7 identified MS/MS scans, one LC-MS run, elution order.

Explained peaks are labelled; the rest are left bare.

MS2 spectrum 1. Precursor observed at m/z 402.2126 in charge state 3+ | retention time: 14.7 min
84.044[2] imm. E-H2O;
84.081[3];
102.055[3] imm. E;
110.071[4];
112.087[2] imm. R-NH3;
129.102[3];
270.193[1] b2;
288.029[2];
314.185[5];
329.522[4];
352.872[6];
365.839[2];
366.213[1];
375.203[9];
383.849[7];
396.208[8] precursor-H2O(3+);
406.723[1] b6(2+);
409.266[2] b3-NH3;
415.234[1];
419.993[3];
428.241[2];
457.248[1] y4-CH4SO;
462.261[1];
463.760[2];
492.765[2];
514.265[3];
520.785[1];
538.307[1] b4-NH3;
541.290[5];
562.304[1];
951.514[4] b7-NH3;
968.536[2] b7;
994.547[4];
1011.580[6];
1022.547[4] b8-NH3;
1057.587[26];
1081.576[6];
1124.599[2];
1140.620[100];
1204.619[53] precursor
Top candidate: RIREEQRAM[+15.9949]
Probability: 90%
Chemical formula: C47H85N19O16S; Calculated monoisotopic mass: 1203.6142 Da; Backbone bonds with an ion: 3 of 8

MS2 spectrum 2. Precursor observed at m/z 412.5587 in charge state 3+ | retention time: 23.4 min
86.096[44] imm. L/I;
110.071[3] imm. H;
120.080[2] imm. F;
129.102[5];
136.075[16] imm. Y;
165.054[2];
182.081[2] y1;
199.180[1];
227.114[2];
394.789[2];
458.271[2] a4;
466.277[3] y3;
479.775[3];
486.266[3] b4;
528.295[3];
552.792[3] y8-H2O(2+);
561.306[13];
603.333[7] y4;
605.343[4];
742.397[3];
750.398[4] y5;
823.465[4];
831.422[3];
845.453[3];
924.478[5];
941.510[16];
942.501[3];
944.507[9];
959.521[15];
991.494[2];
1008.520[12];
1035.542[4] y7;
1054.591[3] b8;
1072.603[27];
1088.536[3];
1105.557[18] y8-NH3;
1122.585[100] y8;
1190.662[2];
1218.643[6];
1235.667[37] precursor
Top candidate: ISREFHRKY
Probability: 99%
Chemical formula: C56H86N18O14; Calculated monoisotopic mass: 1234.6571 Da; Backbone bonds with an ion: 6 of 8

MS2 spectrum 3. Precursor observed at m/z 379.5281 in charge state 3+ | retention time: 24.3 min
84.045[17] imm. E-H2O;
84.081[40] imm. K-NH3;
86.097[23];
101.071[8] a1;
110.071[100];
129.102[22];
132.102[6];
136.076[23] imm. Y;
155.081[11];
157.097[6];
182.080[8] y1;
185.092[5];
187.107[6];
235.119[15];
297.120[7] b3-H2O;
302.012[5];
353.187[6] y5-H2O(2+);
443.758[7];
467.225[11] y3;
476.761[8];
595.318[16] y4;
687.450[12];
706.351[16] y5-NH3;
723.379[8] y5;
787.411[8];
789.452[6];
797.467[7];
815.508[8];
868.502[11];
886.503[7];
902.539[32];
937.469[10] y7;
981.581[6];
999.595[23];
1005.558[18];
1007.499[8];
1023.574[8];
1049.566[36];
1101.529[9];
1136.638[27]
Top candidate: QADVQKERY
Probability: 99%
Chemical formula: C48H77N15O17; Calculated monoisotopic mass: 1135.5622 Da; Backbone bonds with an ion: 5 of 8
Further peaks fit a co-eluting peptide: HPSQTVRKAL [z=3] - y1 132.102, b2 235.119, y6 687.450, y7 815.508, y8 902.539, y9 999.595, b9 1005.558

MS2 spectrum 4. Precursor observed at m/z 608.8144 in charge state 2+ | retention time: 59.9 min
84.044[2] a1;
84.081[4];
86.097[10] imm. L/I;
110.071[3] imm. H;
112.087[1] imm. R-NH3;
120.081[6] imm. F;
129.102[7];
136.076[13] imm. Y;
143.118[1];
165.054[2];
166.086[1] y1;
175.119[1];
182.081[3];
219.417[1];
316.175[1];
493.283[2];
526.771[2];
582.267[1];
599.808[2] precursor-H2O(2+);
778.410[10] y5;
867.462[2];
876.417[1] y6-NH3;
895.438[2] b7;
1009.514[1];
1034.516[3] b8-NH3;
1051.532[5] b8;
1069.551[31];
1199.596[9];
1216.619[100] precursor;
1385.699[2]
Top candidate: [-17.0265]-QVLDRYHRF
Probability: 90%
Chemical formula: C56H81N17O14; Calculated monoisotopic mass: 1215.6149 Da; Backbone bonds with an ion: 3 of 8

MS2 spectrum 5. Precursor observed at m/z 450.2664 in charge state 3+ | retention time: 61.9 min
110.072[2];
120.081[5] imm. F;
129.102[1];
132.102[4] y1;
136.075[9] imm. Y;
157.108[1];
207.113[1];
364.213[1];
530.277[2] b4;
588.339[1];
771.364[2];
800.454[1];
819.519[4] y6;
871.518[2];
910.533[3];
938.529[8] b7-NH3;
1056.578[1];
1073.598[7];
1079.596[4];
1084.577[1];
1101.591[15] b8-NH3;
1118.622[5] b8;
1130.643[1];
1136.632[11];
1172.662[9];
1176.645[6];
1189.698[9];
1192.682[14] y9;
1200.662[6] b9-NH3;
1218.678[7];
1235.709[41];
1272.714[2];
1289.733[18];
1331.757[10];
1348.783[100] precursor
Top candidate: RPFERRLYVL
Probability: 90%
Chemical formula: C63H101N19O14; Calculated monoisotopic mass: 1347.7775 Da; Backbone bonds with an ion: 4 of 9

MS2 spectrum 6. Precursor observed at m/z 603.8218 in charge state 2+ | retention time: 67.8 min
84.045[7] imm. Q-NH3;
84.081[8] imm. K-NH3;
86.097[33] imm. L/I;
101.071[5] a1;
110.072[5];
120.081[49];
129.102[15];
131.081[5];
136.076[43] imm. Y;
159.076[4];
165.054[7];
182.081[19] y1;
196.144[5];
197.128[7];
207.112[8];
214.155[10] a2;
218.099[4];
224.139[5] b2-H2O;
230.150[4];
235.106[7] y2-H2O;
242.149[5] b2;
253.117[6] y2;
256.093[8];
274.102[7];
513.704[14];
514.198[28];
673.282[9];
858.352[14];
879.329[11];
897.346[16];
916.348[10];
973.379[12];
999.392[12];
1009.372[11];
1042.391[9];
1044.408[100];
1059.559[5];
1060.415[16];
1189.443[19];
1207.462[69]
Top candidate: QLIQDKLDAY
Probability: 90%
Chemical formula: C54H87N13O18; Calculated monoisotopic mass: 1205.6292 Da; Backbone bonds with an ion: 3 of 9

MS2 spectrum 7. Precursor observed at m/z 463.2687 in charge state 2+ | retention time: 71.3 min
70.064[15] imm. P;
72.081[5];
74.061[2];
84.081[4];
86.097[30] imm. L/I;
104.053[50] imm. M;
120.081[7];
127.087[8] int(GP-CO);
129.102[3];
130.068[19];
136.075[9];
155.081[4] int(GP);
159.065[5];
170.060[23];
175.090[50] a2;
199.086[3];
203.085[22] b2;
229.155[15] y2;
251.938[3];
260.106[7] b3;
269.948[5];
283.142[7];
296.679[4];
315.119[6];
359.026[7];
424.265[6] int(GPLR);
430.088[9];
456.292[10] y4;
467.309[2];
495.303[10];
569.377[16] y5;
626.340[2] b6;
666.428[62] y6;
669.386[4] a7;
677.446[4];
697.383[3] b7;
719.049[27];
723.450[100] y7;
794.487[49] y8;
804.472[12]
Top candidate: MAGPLRAPL
Probability: 99%
Chemical formula: C41H72N12O10S; Calculated monoisotopic mass: 924.5215 Da; Backbone bonds with an ion: 7 of 8

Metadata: Organism(s): Homo sapiens. The sample: extract: MHC class I immunoprecipitated peptides. The peptides under study were measured in the absence of a protease digestion step. The peptides were measured on orbitrap.